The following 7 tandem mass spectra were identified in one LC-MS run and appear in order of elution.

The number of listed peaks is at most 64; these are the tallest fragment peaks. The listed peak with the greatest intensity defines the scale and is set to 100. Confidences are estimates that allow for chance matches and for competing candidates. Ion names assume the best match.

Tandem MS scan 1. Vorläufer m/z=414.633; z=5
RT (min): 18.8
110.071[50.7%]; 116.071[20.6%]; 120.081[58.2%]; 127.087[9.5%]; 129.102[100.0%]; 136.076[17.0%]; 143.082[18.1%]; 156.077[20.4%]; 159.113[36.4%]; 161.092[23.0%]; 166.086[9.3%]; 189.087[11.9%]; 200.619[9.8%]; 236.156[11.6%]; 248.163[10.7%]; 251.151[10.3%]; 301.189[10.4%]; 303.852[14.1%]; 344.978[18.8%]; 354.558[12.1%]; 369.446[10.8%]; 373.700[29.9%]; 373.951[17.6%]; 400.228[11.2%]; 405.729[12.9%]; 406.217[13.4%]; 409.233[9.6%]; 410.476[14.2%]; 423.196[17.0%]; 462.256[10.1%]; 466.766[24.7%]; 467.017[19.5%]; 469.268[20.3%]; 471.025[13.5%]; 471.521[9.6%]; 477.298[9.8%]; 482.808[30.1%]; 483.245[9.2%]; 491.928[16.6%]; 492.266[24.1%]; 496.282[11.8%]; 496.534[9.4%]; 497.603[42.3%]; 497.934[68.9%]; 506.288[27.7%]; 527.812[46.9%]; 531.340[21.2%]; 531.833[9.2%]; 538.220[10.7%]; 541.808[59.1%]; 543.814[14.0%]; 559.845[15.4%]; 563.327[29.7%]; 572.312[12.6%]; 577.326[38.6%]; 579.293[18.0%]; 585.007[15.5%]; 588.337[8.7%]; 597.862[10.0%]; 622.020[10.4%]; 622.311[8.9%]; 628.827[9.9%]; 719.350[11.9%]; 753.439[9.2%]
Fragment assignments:
| m/z | ion |
|---|---|
| 248.163 | y2 +KT |
| 477.298 | y4 +TK |
| 753.439 | y6 +YL |
| 597.862 | y10^2 |
| 585.007 | y15^3 |
| 189.087 | b2 +ST |
| 116.071 | y2-NH3^2 |
| 531.833 | y9-H2O^2 |
| 161.092 | a2 |
| 136.076 | immonium Y |
Proposed peptide: STQSRDSINKAKYLTKKT
Posterior probability: 90%
Competing matches: none found

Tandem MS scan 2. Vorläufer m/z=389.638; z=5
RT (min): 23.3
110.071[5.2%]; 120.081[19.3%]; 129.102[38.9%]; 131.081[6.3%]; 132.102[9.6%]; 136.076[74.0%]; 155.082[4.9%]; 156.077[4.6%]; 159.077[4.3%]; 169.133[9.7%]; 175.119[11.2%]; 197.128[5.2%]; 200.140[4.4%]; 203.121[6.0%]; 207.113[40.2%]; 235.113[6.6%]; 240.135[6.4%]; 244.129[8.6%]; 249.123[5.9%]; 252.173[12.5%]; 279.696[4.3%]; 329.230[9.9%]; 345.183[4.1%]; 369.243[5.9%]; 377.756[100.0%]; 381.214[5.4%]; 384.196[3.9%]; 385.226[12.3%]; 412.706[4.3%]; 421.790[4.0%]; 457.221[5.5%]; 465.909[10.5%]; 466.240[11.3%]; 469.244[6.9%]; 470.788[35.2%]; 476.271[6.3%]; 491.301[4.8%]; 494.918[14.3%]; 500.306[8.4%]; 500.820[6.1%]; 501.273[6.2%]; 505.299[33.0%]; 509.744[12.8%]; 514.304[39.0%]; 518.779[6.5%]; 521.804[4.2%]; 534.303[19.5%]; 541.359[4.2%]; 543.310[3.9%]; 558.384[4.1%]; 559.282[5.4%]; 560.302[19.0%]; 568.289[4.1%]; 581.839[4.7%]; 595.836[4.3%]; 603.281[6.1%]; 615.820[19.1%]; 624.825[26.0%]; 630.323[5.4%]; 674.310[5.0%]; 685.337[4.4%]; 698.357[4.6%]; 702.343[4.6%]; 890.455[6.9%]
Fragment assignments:
| m/z | ion |
|---|---|
| 175.119 | y1 +R |
| 558.384 | y4 +VKR |
| 279.696 | y4^2 |
| 329.230 | y5^2 +V |
| 377.756 | y6^2 +P |
| 252.173 | y6^3 |
| 470.788 | b8^2 |
| 514.304 | b9^2 +S |
| 595.836 | b10^2 +Y |
| 541.359 | y4-NH3 |
| 369.243 | y6-NH3^2 |
| 505.299 | b9-H2O^2 |
| 169.133 | int PV-CO |
| 197.128 | int PV |
| 136.076 | immonium Y |
Proposed peptide: GRKRLITDSYPVVKRR
Posterior probability: 90%
Competing matches: none found

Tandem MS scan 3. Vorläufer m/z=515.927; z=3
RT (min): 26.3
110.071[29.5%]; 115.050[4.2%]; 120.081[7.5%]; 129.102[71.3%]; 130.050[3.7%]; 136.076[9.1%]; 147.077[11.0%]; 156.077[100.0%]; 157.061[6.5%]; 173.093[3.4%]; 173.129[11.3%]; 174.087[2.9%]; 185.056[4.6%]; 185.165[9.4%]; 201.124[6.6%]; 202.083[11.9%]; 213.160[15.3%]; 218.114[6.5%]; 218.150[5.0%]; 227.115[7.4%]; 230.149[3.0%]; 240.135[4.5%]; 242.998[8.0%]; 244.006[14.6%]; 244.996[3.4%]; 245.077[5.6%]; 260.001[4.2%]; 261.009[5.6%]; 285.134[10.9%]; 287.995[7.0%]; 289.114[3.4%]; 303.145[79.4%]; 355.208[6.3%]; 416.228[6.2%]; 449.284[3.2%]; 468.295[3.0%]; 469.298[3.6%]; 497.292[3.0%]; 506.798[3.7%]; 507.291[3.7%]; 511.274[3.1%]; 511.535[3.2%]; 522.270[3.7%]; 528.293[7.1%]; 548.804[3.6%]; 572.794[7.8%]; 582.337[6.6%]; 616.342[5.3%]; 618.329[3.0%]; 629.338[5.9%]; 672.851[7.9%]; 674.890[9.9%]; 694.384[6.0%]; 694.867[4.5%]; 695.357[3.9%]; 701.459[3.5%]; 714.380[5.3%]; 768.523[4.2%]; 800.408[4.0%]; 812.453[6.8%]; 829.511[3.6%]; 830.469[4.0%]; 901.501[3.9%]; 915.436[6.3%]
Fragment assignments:
| m/z | ion |
|---|---|
| 156.077 | y1 +H |
| 227.115 | y2 +A |
| 355.208 | y3 +K |
| 468.295 | y4 +I |
| 582.337 | y5 +N |
| 800.408 | y7 +SM |
| 915.436 | y8 +D |
| 522.270 | y9^2 +K |
| 572.794 | y10^2 +T |
| 629.338 | y11^2 +L |
| 672.851 | y12^2 +S |
| 202.083 | b2 +SN |
| 289.114 | b3 +S |
| 185.056 | b2-NH3 |
| 174.087 | a2 |
| 110.071 | immonium H |
Proposed peptide: SNSLTKDSMNIKAH
Posterior probability: 99%
Competing matches: none found

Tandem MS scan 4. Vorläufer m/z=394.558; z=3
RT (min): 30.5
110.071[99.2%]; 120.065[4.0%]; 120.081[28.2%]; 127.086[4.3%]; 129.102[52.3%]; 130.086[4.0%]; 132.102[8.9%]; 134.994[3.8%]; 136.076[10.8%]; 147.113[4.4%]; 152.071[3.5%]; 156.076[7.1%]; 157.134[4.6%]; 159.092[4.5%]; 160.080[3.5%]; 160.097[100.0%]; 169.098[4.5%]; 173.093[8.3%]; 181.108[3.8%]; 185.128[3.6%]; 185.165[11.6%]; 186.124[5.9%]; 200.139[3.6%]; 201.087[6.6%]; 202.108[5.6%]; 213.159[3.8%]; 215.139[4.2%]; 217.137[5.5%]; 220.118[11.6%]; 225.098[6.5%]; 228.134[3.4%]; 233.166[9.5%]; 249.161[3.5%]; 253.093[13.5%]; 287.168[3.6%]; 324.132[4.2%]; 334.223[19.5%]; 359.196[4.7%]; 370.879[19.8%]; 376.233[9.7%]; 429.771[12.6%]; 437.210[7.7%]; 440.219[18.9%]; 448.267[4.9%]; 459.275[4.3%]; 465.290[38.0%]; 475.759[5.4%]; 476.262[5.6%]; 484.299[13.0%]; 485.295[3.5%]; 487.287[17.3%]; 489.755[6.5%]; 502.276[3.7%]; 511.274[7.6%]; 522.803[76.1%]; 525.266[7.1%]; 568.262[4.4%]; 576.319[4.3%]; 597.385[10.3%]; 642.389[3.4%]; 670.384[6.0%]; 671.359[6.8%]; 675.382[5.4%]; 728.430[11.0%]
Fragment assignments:
| m/z | ion |
|---|---|
| 429.771 | y7^2 |
| 465.290 | y8^2 +A |
| 522.803 | y9^2 +D |
| 253.093 | b2 +HD |
| 324.132 | b3 +A |
| 437.210 | b4 +I |
| 568.262 | b5 +M |
| 484.299 | y4-NH3 |
| 597.385 | y5-NH3 |
| 728.430 | y6-NH3 |
| 225.098 | a2 |
| 110.071 | immonium H |
Proposed peptide: HDAIMIVRRA
Posterior probability: 99%
Competing matches: none found

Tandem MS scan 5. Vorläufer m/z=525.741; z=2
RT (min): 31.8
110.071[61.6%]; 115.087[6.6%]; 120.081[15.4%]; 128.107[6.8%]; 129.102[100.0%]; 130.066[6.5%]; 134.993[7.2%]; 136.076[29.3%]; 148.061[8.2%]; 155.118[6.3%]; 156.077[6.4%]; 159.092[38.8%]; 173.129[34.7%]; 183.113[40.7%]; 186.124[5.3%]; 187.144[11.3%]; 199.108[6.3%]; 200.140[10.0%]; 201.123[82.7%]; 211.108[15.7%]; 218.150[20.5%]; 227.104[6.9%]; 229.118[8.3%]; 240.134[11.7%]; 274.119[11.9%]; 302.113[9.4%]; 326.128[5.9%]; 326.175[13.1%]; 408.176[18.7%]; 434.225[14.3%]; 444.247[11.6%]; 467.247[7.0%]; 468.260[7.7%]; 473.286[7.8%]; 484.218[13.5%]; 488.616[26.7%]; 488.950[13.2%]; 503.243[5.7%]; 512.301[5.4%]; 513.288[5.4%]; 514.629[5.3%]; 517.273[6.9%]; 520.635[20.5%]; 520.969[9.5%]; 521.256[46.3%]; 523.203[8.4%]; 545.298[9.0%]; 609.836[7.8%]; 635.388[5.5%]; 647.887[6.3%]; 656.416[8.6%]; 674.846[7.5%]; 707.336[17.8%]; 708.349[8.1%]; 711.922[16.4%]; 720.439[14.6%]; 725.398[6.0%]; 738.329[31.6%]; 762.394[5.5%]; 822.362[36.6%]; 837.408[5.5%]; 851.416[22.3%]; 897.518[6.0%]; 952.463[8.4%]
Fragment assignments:
| m/z | ion |
|---|---|
| 218.150 | y2 +KA |
| 434.225 | y4 +SE |
| 521.256 | y5 +S |
| 707.336 | y6 +W |
| 822.362 | y7 +D |
| 229.118 | b2 +EV |
| 200.140 | y2-H2O |
| 503.243 | y5-H2O |
| 211.108 | b2-H2O |
| 201.123 | a2 |
| 159.092 | immonium W |
Proposed peptide: EVDWSSEKA
Posterior probability: 99%
Competing matches: none found
Apparently also in the isolation window: VTISKDPYE (2+), giving y1 148.061, y3 408.176, y4 523.203, y6 738.329, y7 851.416, y8 952.463

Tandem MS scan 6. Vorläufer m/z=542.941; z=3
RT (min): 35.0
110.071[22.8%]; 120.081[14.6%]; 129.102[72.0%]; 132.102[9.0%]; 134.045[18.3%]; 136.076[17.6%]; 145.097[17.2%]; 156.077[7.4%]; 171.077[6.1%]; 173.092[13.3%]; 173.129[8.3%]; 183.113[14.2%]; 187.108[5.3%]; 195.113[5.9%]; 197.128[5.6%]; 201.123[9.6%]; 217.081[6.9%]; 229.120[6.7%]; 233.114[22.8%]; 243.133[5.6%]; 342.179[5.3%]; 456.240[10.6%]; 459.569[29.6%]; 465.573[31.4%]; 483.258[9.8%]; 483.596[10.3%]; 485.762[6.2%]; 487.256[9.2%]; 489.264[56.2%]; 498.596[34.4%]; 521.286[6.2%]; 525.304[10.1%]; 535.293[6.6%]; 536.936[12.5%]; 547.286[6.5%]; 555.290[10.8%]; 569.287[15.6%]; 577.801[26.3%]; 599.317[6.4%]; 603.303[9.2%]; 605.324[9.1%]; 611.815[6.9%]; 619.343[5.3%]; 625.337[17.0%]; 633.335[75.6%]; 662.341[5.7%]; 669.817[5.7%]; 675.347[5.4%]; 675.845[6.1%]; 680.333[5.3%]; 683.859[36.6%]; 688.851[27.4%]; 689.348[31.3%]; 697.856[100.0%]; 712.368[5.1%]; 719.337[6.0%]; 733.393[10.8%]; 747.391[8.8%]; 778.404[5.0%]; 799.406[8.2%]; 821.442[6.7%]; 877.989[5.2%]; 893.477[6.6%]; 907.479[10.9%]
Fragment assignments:
| m/z | ion |
|---|---|
| 134.045 | y1 +D |
| 233.114 | y2 +V |
| 173.092 | b2 +AT |
| 569.287 | b10^2 |
| 633.335 | b11^2 +K |
| 697.856 | b12^2 +E |
| 747.391 | b13^2 +V |
| 669.817 | y11-NH3^2 |
| 688.851 | b12-H2O^2 |
| 689.348 | b12-NH3^2 |
| 145.097 | a2 |
| 536.936 | p-H2O^3 |
| 120.081 | immonium F |
Proposed peptide: ATVFRGRMSMKEVD
Posterior probability: 90%
Competing matches: none found

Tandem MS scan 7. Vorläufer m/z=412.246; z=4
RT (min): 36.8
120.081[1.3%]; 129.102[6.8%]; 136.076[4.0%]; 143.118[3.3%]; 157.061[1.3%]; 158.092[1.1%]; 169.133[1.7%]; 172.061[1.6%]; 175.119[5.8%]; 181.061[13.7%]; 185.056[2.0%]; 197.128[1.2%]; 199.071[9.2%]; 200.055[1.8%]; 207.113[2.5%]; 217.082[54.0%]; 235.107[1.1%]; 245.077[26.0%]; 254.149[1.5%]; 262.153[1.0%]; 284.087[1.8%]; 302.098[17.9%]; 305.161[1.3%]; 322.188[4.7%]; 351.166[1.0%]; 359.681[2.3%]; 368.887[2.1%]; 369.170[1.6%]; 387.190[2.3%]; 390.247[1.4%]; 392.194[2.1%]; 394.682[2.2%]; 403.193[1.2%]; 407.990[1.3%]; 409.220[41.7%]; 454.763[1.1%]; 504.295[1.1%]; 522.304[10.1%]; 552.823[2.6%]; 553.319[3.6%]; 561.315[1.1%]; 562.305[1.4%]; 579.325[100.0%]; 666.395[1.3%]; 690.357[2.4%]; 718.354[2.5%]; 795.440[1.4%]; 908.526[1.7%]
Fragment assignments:
| m/z | ion |
|---|---|
| 175.119 | y1 +R |
| 262.153 | y2 +S |
| 390.247 | y3 +K |
| 553.319 | y4 +Y |
| 666.395 | y5 +L |
| 795.440 | y6 +E |
| 908.526 | y7 +I |
| 454.763 | y7^2 |
| 504.295 | y8^2 +V |
| 552.823 | y9^2 +P |
| 368.887 | y9^3 |
| 158.092 | y1-NH3 |
| 407.990 | p-NH3^4 |
| 136.076 | immonium Y |
Proposed peptide: KDVAKPVIELYKSR
Posterior probability: 90%
Competing matches: none found

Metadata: Species listed for the study: Escherichia coli and Homo sapiens. Recorded for this sample: strain: A549; material: cells. The spectra come from peptides that were not subjected to protease digestion. Instrument: Orbitrap Exploris 480 (fragmentation by HCD).